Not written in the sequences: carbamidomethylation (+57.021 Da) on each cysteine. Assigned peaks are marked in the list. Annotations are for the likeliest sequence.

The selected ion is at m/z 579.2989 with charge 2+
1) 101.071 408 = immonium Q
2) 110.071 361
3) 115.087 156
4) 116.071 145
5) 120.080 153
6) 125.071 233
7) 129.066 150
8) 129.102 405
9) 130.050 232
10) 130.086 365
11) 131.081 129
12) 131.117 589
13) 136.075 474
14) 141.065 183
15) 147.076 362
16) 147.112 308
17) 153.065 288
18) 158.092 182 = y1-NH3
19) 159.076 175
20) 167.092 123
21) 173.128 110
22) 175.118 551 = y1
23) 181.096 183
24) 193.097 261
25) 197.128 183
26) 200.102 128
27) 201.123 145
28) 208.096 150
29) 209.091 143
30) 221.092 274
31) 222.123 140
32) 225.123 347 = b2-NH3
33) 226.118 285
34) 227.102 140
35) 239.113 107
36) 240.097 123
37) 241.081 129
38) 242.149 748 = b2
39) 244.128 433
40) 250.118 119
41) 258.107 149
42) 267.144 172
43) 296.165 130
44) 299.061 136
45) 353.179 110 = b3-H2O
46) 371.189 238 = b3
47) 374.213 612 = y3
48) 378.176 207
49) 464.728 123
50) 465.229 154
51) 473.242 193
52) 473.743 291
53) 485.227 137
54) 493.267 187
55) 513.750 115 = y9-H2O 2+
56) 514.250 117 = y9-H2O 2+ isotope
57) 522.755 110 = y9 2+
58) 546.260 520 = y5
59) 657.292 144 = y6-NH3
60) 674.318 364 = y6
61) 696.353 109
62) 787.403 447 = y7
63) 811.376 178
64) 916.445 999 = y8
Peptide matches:
1) IQELQGDAQR (confidence 99%)
Modifications: none | Formula: C47H80N16O18 | Monoisotopic mass: 1156.5836 Da | Explained intensity: 37% | Bond coverage: 7 of 9 | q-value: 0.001 | Precursor neutral mass: 1156.583 Da

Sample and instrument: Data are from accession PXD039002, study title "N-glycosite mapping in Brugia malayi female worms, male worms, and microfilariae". Sample from Brugia malayi. Protease for the digest: trypsin. The measurements used Q Exactive as the mass spectrometer and HCD for fragmentation.